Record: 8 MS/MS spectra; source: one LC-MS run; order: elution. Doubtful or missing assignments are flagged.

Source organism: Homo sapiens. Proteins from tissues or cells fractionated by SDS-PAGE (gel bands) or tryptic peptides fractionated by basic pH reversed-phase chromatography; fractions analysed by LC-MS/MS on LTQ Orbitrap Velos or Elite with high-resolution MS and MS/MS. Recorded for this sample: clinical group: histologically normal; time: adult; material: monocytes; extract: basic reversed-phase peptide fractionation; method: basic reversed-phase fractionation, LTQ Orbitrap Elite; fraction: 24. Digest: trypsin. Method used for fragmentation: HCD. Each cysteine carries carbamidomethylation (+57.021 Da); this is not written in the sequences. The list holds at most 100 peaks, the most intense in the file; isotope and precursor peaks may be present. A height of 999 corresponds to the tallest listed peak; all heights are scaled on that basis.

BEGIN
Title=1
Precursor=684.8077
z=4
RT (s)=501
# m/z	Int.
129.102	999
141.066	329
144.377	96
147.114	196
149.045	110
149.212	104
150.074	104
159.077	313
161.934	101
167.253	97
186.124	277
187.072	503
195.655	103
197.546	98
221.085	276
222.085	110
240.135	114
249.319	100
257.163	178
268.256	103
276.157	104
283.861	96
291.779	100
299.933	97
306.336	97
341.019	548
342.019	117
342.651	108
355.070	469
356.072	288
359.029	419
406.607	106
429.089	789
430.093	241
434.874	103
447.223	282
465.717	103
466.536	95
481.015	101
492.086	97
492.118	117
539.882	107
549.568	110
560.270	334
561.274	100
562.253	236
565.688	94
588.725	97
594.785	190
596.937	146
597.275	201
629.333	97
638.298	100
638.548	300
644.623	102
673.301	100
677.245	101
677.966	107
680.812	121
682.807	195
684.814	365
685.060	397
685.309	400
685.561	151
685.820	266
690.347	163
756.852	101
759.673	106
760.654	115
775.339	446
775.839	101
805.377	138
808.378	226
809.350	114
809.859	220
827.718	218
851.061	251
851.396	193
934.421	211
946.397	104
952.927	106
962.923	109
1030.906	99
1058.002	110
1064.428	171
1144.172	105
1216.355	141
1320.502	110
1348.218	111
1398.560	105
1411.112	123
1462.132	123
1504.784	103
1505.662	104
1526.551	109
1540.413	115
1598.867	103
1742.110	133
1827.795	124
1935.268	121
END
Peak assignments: {"129.102": "y1-H2O", "147.114": "y1", "159.077": "a2", "187.072": "b2", "257.163": "internal-AGK", "276.157": "y2", "447.223": "y4", "465.717": "b9^2", "560.270": "y10^2", "562.253": "y5", "638.298": "y23^4", "644.623": "b18^3", "673.301": "y12-H2O^2", "684.814": "p^4", "685.060": "p^4 iso1", "685.309": "p^4 iso2", "685.561": "p^4 iso3", "690.347": "y6", "775.339": "y14^2", "775.839": "y14^2 iso1", "805.377": "y7", "809.350": "b15^2", "809.859": "b15^2 iso1", "934.421": "y8", "952.927": "y17-NH3^2"}
Possible identities:
  GEAGKEDKDEKGEEDGKEDKN[Deamidated]GNEK, 0.90
Molecular formula: C108H174N32O51
Species: Homo sapiens

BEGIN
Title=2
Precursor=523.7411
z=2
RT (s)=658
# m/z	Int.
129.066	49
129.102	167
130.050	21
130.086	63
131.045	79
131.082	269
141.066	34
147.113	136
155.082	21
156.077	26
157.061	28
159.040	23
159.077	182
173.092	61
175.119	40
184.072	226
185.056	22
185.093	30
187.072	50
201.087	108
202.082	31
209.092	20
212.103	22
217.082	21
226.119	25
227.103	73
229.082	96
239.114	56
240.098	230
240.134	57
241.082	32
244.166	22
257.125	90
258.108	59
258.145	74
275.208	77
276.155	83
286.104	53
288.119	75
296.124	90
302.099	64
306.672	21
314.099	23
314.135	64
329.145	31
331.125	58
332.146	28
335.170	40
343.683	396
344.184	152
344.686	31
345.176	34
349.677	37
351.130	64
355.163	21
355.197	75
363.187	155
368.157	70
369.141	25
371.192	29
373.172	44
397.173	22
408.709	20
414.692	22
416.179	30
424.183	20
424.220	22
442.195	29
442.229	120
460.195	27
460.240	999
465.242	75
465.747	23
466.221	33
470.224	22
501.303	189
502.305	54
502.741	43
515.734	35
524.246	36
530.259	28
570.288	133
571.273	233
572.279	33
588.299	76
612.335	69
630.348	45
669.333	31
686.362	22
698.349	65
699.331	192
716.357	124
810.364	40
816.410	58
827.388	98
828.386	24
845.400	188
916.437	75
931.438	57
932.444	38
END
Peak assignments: {"129.102": "y1-H2O", "130.086": "y1-NH3", "131.045": "b1", "147.113": "y1", "173.092": "internal-AE-CO", "184.072": "b2-H2O", "185.093": "internal-PS", "201.087": "internal-AE", "202.082": "b2", "217.082": "internal-SE", "226.119": "internal-QP", "240.098": "internal-EQ-H2O", "257.125": "internal-QQ", "258.108": "internal-EQ", "258.145": "y2-H2O", "276.155": "y2", "296.124": "internal-PSE-H2O", "314.135": "internal-PSE", "329.145": "internal-AEQ", "331.125": "b3", "345.176": "y3-H2O", "349.677": "y6-H2O^2", "363.187": "y3", "414.692": "y7-NH3^2", "442.195": "internal-QPSE", "442.229": "y4-H2O", "460.240": "y4", "570.288": "y5-H2O", "571.273": "y5-NH3", "572.279": "y5-NH3 iso1", "588.299": "y5", "698.349": "y6-H2O", "699.331": "y6-NH3", "716.357": "y6", "827.388": "y7-H2O", "828.386": "y7-H2O iso1", "845.400": "y7", "916.437": "y8"}
Possible identities:
  [Carbamyl]-SAEQQPSEK, 0.99
Molecular formula: C41H67N13O19
Species: Homo sapiens

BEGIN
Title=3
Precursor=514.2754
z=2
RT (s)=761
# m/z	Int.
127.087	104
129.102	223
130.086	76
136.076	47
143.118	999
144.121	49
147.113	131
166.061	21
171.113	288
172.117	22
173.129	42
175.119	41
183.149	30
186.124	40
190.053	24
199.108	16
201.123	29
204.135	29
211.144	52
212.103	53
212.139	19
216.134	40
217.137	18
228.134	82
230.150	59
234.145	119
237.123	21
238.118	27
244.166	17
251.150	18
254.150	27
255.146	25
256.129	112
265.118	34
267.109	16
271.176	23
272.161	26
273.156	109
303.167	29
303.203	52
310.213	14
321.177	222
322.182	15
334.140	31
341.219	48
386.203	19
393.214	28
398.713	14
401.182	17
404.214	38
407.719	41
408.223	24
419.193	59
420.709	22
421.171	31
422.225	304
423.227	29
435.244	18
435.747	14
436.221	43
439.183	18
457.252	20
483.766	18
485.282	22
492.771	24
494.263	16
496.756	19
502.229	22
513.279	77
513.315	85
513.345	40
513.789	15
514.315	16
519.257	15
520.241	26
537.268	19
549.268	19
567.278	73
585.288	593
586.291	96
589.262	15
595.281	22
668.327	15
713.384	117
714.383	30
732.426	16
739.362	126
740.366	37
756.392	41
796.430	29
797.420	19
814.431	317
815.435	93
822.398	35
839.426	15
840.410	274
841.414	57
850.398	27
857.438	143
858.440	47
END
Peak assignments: {"129.102": "y1-H2O", "130.086": "y1-NH3", "136.076": "imm. Y", "147.113": "y1", "186.124": "a2", "216.134": "y2-H2O", "234.145": "y2", "303.167": "y3-H2O", "321.177": "y3", "322.182": "y3 iso1", "393.214": "internal-TKY", "398.713": "y7-H2O^2", "404.214": "y4-H2O", "407.719": "y7^2", "408.223": "y7^2 iso1", "422.225": "y4", "423.227": "y4 iso1", "439.183": "internal-YTSS", "457.252": "y8^2", "494.263": "internal-TKYT", "567.278": "y5-H2O", "585.288": "y5", "586.291": "y5 iso1", "713.384": "y6", "714.383": "y6 iso1", "814.431": "y7", "815.435": "y7 iso1"}
Possible identities:
  [Carbamyl]-AVTKYTSSK, 0.80
  AVTK[Carbamyl]YTSSK, 0.20

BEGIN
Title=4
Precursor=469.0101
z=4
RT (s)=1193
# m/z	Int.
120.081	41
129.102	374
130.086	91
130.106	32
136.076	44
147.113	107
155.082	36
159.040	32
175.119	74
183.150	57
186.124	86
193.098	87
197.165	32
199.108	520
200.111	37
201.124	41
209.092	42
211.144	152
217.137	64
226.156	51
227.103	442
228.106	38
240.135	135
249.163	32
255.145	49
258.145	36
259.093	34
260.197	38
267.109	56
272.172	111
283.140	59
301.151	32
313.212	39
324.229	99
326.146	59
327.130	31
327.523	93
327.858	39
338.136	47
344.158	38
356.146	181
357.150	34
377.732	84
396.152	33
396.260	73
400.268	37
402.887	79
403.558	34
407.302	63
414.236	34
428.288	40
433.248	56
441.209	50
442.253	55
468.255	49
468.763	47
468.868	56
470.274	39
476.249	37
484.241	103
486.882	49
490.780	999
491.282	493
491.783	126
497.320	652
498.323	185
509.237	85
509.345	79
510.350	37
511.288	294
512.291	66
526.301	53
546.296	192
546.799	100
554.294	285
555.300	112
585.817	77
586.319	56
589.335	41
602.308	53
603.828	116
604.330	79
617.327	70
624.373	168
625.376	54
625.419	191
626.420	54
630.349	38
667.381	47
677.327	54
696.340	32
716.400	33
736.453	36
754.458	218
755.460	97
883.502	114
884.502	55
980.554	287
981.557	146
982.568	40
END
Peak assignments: {"159.040": "b1", "175.119": "y1", "183.150": "internal-PL-CO", "186.124": "internal-GK", "199.108": "internal-PE-CO", "200.111": "internal-PE-CO iso1", "209.092": "internal-PE-H2O", "211.144": "internal-PL", "226.156": "internal-KP", "227.103": "internal-PE", "228.106": "internal-PE iso1", "240.135": "internal-EK-H2O", "249.163": "y4^2", "255.145": "y2-NH3", "258.145": "internal-EK", "259.093": "internal-EE", "272.172": "y2", "313.212": "y5^2", "324.229": "internal-PLL", "326.146": "b3-H2O", "327.130": "b3-NH3", "327.523": "y8^3", "327.858": "y8^3 iso1", "338.136": "internal-EPE-H2O", "344.158": "b3", "356.146": "internal-EPE", "357.150": "internal-EPE iso1", "377.732": "y6^2", "396.260": "internal-GKPL", "400.268": "y3", "402.887": "y10^3", "433.248": "y7-H2O^2", "441.209": "b4", "442.253": "y7^2", "484.241": "internal-PEEK", "490.780": "y8^2", "491.282": "y8^2 iso1", "491.783": "y8^2 iso2", "497.320": "y4", "498.323": "y4 iso1", "526.301": "a5", "546.296": "y9-H2O^2", "546.799": "y9-H2O^2 iso1", "554.294": "b5", "555.300": "b5 iso1", "603.828": "y10^2", "604.330": "y10^2 iso1", "625.419": "y5", "626.420": "y5 iso1", "667.381": "b6", "736.453": "y6-H2O", "754.458": "y6", "755.460": "y6 iso1", "883.502": "y7", "884.502": "y7 iso1", "980.554": "y8", "981.557": "y8 iso1", "982.568": "y8 iso2"}
Possible identities:
  [Carbamyl]-DGKPLLPEPEEKPKPR, 0.99
Molecular formula: C83H137N23O26
Species: Homo sapiens

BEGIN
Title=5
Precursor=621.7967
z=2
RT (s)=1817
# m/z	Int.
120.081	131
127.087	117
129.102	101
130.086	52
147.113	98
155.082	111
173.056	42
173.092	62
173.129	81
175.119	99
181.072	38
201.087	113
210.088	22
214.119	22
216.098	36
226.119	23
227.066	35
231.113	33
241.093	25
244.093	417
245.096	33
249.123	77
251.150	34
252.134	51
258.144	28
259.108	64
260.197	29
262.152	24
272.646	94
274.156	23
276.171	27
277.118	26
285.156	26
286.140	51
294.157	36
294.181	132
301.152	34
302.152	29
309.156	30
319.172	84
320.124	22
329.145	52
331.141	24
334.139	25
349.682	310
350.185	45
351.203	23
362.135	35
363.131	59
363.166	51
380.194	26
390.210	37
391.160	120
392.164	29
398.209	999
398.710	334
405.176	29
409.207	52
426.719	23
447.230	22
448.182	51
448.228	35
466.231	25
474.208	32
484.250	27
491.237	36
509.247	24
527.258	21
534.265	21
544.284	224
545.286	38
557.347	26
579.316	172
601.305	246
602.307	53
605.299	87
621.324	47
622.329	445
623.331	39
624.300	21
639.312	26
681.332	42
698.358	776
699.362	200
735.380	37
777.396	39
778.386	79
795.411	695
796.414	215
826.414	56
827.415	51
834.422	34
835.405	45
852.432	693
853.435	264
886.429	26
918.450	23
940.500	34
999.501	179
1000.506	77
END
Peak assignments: {"120.081": "imm. F", "127.087": "internal-GP-CO", "155.082": "internal-GP", "175.119": "y1", "216.098": "a2", "226.119": "internal-PGA", "244.093": "b2", "245.096": "b2 iso1", "249.123": "internal-EF-CO", "252.134": "internal-GPP", "259.108": "internal-EF-H2O", "262.152": "y2", "272.646": "y6^2", "277.118": "internal-EF", "302.152": "internal-FGP", "309.156": "internal-GPPG", "319.172": "y3", "334.139": "internal-EFG", "349.682": "y8^2", "350.185": "y8^2 iso1", "363.166": "a3", "380.194": "internal-PGPGA", "390.210": "y4", "391.160": "b3", "392.164": "b3 iso1", "398.209": "y9^2", "398.710": "y9^2 iso1", "426.719": "y10^2", "447.230": "y5", "448.182": "b4", "527.258": "y6-NH3", "544.284": "y6", "545.286": "y6 iso1", "601.305": "y7", "602.307": "y7 iso1", "681.332": "y8-NH3", "698.358": "y8", "699.362": "y8 iso1", "777.396": "y9-H2O", "778.386": "y9-NH3", "795.411": "y9", "796.414": "y9 iso1", "834.422": "y10-H2O", "835.405": "y10-NH3", "852.432": "y10", "853.435": "y10 iso1", "999.501": "y11", "1000.506": "y11 iso1"}
Possible identities:
  [Carbamyl]-AEFGPPGPGAGSR, 0.99
Molecular formula: C53H79N17O18
Species: Homo sapiens

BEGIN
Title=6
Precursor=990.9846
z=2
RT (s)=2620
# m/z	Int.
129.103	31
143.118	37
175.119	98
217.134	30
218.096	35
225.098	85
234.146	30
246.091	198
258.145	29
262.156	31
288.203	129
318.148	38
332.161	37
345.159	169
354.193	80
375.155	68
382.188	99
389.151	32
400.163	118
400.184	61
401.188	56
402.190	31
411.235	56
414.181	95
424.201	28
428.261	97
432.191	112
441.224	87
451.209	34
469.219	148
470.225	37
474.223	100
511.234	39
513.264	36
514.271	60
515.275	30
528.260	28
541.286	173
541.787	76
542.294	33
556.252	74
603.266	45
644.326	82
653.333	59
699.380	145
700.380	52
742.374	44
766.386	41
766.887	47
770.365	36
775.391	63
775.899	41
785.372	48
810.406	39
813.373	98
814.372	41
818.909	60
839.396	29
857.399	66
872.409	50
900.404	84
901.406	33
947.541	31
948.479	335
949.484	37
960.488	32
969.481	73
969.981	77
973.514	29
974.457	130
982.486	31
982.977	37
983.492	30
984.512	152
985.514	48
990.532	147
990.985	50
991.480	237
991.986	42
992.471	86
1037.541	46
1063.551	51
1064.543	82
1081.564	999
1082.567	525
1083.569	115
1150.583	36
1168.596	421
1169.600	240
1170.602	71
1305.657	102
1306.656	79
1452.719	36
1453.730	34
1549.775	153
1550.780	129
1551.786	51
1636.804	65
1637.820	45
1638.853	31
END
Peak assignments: {"175.119": "y1", "218.096": "a2", "225.098": "internal-HS", "246.091": "b2", "318.148": "internal-MVS", "332.161": "internal-SPF", "345.159": "b3", "382.188": "internal-PFH", "411.235": "y4-NH3", "414.181": "b4-H2O", "428.261": "y4", "432.191": "b4", "469.219": "internal-SPFH", "470.225": "internal-PSTPS", "511.234": "b5-H2O", "541.286": "y11^2", "541.787": "y11^2 iso1", "542.294": "y11^2 iso2", "644.326": "y13-H2O^2", "653.333": "y13^2", "699.380": "y7", "700.380": "y7 iso1", "766.386": "y15-H2O^2", "766.887": "y15-H2O^2 iso1", "775.391": "y15^2", "775.899": "y15^2 iso1", "785.372": "a7", "813.373": "b7", "814.372": "b7 iso1", "818.909": "y16^2", "872.409": "a8", "900.404": "b8", "901.406": "b8 iso1", "984.512": "y10", "985.514": "y10 iso1", "990.985": "p^2", "1063.551": "y11-H2O", "1064.543": "y11-NH3", "1081.564": "y11", "1082.567": "y11 iso1", "1083.569": "y11 iso2", "1150.583": "y12-H2O", "1168.596": "y12", "1169.600": "y12 iso1", "1170.602": "y12 iso2", "1305.657": "y13", "1306.656": "y13 iso1", "1452.719": "y14", "1453.730": "y14 iso1", "1549.775": "y15", "1550.780": "y15 iso1", "1551.786": "y15 iso2", "1636.804": "y16", "1637.820": "y16 iso1"}
Possible identities:
  [Carbamyl]-AMVSPFHSPPSTPSSPGVR, 0.99
Molecular formula: C86H133N25O27S
Species: Homo sapiens

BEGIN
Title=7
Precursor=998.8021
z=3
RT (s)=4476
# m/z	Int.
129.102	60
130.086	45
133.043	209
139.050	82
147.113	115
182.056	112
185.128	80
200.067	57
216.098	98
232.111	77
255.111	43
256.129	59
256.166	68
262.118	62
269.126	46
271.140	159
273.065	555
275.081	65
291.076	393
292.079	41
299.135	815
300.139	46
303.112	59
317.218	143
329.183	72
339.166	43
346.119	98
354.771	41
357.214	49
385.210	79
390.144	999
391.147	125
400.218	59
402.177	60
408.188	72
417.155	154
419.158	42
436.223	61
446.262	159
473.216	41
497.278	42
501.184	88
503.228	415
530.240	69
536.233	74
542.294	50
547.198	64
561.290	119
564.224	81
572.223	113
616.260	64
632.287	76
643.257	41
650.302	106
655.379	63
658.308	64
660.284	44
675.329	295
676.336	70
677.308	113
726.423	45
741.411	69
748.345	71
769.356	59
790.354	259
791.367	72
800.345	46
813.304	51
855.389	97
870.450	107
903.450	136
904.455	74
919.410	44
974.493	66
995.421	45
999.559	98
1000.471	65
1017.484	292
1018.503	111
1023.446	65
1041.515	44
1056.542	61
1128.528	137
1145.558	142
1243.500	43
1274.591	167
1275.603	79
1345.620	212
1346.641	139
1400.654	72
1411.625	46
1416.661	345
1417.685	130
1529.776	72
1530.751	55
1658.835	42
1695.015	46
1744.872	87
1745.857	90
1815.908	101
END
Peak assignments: {"129.102": "y1-H2O", "130.086": "y1-NH3", "133.043": "imm. C(cam)", "147.113": "y1", "185.128": "internal-AL", "216.098": "internal-SQ", "256.166": "internal-AAL", "262.118": "internal-FN", "273.065": "b2-H2O", "275.081": "internal-NC", "291.076": "b2", "292.079": "b2 iso1", "303.112": "internal-CAA", "317.218": "y3", "329.183": "internal-SQI", "346.119": "internal-NCA", "385.210": "internal-IAAE", "390.144": "b3", "391.147": "b3 iso1", "400.218": "internal-LASQ", "417.155": "internal-NCAA", "446.262": "y4", "503.228": "b4", "561.290": "y5", "632.287": "b5-H2O", "650.302": "b5", "658.308": "y6-NH3", "675.329": "y6", "676.336": "y6 iso1", "790.354": "y7", "903.450": "y8", "904.455": "y8 iso1", "1000.471": "y9-NH3", "1017.484": "y9", "1128.528": "y10-NH3", "1145.558": "y10", "1274.591": "y11", "1275.603": "y11 iso1", "1345.620": "y12", "1416.661": "y13"}
Possible identities:
  [Carbamyl]-SCVLFNCAALASQIAAEQNLDNDEGLK, 0.99
Molecular formula: C124H200N36O46S2
Species: Homo sapiens

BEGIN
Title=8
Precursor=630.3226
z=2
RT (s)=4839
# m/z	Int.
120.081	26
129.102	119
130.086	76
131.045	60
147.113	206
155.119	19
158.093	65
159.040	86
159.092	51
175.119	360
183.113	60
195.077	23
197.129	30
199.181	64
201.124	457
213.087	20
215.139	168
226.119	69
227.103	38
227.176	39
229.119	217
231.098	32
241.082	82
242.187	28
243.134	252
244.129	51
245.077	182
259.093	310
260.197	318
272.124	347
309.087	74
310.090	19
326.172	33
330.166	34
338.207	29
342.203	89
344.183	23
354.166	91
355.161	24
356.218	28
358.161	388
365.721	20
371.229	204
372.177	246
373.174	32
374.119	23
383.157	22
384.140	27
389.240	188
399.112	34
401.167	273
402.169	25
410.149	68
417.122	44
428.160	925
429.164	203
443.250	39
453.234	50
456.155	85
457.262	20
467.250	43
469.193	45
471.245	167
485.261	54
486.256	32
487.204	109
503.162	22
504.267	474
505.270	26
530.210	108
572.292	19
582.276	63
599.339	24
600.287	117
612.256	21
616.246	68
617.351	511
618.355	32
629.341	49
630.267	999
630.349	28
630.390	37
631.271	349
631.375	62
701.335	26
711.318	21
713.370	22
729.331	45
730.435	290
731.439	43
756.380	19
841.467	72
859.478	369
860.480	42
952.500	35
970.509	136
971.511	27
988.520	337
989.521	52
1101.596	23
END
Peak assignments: {"129.102": "y1-H2O", "130.086": "y1-NH3", "131.045": "a1", "147.113": "y1", "159.040": "b1", "199.181": "internal-II-CO", "201.124": "internal-ID-CO", "215.139": "internal-IE-CO", "227.176": "internal-II", "229.119": "internal-ID", "231.098": "internal-EE-CO", "241.082": "internal-EE-H2O", "242.187": "y2-H2O", "243.134": "internal-IE", "244.129": "a2", "245.077": "internal-DE", "259.093": "internal-EE", "260.197": "y2", "272.124": "b2", "338.207": "internal-EII-H2O", "342.203": "internal-IID", "354.166": "internal-IEE-H2O", "356.218": "internal-EII", "358.161": "internal-IDE", "365.721": "y6^2", "371.229": "y3-H2O", "372.177": "internal-IEE", "373.174": "a3", "383.157": "b3-H2O", "389.240": "y3", "401.167": "b3", "402.169": "b3 iso1", "471.245": "internal-EIID", "485.261": "internal-IEEI", "486.256": "y4-H2O", "504.267": "y4", "505.270": "y4 iso1", "530.210": "b4", "599.339": "y5-H2O", "617.351": "y5", "618.355": "y5 iso1", "730.435": "y6", "731.439": "y6 iso1", "756.380": "b6", "841.467": "y7-H2O", "859.478": "y7", "860.480": "y7 iso1", "970.509": "y8-H2O", "971.511": "y8-H2O iso1", "988.520": "y8", "989.521": "y8 iso1", "1101.596": "y9"}
Possible identities:
  [Carbamyl]-DIEEIIDELK, 0.99
Molecular formula: C54H90N12O22
Species: Homo sapiens